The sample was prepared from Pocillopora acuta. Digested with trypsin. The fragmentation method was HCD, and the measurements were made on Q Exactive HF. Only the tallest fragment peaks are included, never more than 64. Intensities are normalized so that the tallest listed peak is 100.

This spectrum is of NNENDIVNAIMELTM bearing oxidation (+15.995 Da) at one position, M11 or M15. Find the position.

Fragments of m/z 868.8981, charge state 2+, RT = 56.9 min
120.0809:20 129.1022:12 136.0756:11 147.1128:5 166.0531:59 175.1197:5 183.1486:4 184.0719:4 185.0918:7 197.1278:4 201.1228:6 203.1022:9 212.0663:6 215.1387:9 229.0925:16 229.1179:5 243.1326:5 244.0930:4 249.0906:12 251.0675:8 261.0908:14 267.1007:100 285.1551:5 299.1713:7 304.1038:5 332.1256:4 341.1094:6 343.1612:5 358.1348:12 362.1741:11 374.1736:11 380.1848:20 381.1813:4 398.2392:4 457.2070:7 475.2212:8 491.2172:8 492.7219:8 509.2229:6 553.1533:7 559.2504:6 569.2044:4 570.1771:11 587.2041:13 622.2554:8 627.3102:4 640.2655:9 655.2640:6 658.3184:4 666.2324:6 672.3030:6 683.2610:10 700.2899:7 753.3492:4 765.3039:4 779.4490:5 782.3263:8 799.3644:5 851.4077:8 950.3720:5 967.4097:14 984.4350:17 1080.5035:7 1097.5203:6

The signal assigned to y1 at 166.0531, y2 at 267.1007 and y3 at 380.1848 is compatible with M15 and not with M11. The modification resides on M15; written in full, NNENDIVNAIMELTM[Oxidation].

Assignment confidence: near certain, 99%
Assigned peaks: y1 166.0531 | LT-H2O internal 197.1278 | DI-CO internal 201.1228 | y2-CH4SO 203.1022 | b2-NH3 212.0663 | LT internal 215.1387 | b2 229.0925 | DI internal 229.1179 | EL internal 243.1326 | NE internal 244.0930 | y2-H2O 249.0906 | ME internal 261.0908 | y2 267.1007 | VNA internal 285.1551 | NAI internal 299.1713 | b3-NH3 341.1094 | NDI internal 343.1612 | b3 358.1348 | y3-H2O 362.1741 | IME internal 374.1736 | y3 380.1848 | IVNA internal 398.2392 | MELT internal 475.2212 | y4-H2O 491.2172 | y4 509.2229 | b5-NH3 570.1771 | b5 587.2041 | y5-H2O 622.2554 | y5 640.2655 | b6-NH3 683.2610 | b6 700.2899 | y6 753.3492 | b7-NH3 782.3263 | b7 799.3644 | b9-NH3 967.4097 | b9 984.4350 | b10-NH3 1080.5035 | b10 1097.5203